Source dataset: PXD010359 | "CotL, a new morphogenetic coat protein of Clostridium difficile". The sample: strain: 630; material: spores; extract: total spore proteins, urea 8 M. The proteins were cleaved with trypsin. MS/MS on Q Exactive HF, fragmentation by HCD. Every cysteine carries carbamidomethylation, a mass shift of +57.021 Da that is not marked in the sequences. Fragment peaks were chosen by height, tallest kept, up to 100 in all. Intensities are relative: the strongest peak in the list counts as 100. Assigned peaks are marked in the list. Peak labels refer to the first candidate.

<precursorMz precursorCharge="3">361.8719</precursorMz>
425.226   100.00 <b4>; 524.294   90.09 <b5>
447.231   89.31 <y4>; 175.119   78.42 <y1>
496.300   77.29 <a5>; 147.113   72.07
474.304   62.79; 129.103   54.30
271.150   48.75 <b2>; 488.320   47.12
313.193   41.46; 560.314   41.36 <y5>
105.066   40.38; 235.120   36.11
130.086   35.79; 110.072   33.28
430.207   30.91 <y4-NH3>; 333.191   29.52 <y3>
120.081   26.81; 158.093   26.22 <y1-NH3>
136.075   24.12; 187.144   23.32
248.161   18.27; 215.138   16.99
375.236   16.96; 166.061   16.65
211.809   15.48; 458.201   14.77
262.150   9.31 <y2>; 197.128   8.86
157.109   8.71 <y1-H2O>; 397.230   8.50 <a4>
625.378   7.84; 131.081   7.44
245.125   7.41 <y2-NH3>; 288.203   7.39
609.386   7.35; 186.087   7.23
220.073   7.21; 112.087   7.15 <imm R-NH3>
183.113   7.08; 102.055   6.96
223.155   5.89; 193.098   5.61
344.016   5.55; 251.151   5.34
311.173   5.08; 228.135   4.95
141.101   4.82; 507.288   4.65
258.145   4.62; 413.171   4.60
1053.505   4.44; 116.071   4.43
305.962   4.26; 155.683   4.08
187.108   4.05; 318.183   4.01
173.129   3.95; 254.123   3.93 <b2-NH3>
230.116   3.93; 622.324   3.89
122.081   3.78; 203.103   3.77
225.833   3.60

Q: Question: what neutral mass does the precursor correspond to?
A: Computed: 1082.594 Da. Method: (m/z − 1.00728) × 3.

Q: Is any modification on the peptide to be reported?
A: None to report.

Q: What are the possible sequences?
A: RNPGVLNASR
Reliability: confident

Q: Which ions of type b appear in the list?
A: b2, b4 and b5.

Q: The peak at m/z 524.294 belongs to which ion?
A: The signal at m/z 524.294 corresponds to b5, namely the first 5 residues (RNPGV), charge 1+.

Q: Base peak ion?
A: The peak at m/z 425.226 belongs to b4, i.e. the first 4 residues (RNPG), charge 1+.

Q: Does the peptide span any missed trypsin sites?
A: No cut occurred after R1, so the count is 1.